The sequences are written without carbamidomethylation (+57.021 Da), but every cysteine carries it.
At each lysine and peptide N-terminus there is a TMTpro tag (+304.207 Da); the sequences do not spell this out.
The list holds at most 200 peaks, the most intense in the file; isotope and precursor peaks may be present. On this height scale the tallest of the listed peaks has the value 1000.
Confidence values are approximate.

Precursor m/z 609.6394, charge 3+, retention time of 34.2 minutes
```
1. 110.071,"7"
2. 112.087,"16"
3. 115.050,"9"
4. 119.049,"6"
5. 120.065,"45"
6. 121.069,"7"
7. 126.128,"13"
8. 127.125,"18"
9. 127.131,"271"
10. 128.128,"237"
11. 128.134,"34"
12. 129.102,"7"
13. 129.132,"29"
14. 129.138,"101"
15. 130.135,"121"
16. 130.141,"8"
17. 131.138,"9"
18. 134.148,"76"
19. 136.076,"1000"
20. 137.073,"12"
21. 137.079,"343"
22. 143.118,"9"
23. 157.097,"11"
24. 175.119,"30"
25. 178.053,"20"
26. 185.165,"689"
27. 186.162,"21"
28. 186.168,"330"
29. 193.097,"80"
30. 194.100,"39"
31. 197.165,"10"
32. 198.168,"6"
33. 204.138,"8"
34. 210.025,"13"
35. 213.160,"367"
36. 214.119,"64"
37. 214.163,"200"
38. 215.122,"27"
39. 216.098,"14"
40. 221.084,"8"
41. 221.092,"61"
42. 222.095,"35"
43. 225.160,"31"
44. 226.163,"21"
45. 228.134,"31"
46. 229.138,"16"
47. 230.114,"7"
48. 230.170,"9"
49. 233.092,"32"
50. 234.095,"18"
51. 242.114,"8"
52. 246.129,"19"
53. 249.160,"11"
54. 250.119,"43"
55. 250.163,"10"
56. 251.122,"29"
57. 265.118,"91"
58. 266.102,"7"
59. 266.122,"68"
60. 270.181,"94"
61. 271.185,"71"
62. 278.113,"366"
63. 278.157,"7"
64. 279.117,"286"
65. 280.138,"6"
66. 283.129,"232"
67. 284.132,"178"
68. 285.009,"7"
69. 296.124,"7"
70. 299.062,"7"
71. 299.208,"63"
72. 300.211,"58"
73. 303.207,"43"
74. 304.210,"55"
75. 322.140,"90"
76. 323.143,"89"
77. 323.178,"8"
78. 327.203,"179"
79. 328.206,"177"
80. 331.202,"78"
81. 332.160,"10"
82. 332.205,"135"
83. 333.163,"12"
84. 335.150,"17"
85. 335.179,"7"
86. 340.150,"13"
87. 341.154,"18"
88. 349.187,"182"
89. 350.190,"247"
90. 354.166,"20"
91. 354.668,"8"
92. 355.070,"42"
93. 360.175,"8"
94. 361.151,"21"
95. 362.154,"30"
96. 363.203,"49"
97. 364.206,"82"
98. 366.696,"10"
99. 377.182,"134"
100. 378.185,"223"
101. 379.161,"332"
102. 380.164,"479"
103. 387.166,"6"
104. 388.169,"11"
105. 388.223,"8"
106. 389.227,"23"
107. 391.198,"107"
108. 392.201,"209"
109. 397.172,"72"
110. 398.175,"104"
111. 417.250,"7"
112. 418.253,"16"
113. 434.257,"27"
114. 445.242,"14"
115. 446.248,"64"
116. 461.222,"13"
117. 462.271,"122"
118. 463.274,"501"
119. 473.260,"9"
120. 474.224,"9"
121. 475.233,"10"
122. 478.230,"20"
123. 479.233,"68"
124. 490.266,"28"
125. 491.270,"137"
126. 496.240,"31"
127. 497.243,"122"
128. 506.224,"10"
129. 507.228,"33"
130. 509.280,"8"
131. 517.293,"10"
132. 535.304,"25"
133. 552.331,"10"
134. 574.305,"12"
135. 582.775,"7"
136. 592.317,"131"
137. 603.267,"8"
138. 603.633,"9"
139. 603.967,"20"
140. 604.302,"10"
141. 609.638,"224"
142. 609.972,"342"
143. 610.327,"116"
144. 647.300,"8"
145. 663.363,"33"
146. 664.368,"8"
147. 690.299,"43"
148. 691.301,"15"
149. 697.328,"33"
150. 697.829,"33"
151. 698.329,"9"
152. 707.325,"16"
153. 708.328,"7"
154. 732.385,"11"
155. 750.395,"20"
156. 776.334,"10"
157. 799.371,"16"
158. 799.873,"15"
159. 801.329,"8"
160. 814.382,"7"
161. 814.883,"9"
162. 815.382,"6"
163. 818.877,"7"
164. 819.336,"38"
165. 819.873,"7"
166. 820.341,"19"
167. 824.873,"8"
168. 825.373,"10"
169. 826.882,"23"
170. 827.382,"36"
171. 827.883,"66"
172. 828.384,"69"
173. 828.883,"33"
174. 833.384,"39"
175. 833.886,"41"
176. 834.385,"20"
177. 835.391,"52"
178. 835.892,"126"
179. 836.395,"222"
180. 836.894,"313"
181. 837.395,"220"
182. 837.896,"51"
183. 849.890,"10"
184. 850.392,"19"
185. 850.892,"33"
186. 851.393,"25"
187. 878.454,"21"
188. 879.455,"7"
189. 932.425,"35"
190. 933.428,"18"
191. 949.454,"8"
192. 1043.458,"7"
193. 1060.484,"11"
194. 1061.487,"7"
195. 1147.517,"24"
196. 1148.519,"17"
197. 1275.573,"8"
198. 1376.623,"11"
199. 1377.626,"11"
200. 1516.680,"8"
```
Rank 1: ETQSQLESERCR
Match probability: 90%
Close rivals: none
Error: +2.8 ppm; Backbone bonds with an ion: 9 of 11; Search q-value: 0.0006; From protein: Desmoplakin (Dsp, E9Q557); Location: 1935-1946; Precursor neutral mass: 1825.896 Da; Order not fixed by the main ion series: L6-E7, S8-E9
Fragment matches: 112.087 imm. R-NH3, 126.128 tag reporter, 127.125 tag reporter, 127.131 tag reporter, 128.128 tag reporter, 128.134 tag reporter, 129.132 tag reporter, 129.138 tag reporter, 130.135 tag reporter, 130.141 tag reporter, 131.138 tag reporter, 134.148 tag reporter, 175.119 y1, 246.129 y3^2+, 335.150 y2, 354.166 y5^2+, 354.668 y5^2+ iso1, 434.257 b1, 474.224 y3-NH3, 475.233 y7^2+, 517.293 b2-H2O, 535.304 b2, 582.775 y9^2+, 603.267 y4-NH3, 603.633 p-H2O^3+, 603.967 p-NH3^3+, 604.302 p-NH3^3+ iso1, 609.638 p^3+, 609.972 p^3+ iso1, 663.363 b3, 664.368 b3 iso1, 690.299 y5-NH3, 691.301 y5-NH3 iso1, 697.328 y11^2+, 697.829 y11^2+ iso1, 698.329 y11^2+ iso2, 707.325 y5, 708.328 y5 iso1, 732.385 b4-H2O, 750.395 b4, 819.336 y6-NH3, 820.341 y6-NH3 iso1, 878.454 b5, 879.455 b5 iso1, 932.425 y7-NH3, 933.428 y7-NH3 iso1, 949.454 y7, 1060.484 y8-NH3, 1061.487 y8-NH3 iso1, 1147.517 y9-NH3, 1148.519 y9-NH3 iso1, 1275.573 y10-NH3, 1376.623 y11-NH3, 1377.626 y11-NH3 iso1

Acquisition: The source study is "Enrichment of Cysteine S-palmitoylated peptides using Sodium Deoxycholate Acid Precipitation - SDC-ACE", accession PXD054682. Species in the dataset: Acyrthosiphon pisum and Mus musculus. Sample conditions: material: tissue membrane protein fraction (pooled TMT mix of six tissues); tmt channels: kidney, heart, brain, liver, brown adipose tissue, white adipose tissue (2 replicates each), tissue mixture; extract: SDC-ACE enriched de-palmitoylated peptides; method: TMTpro labelling, high pH RP fractionation, Orbitrap Exploris 480, HCD; fraction: high pH fraction 04. The digest was prepared with trypsin. Fragmented by HCD.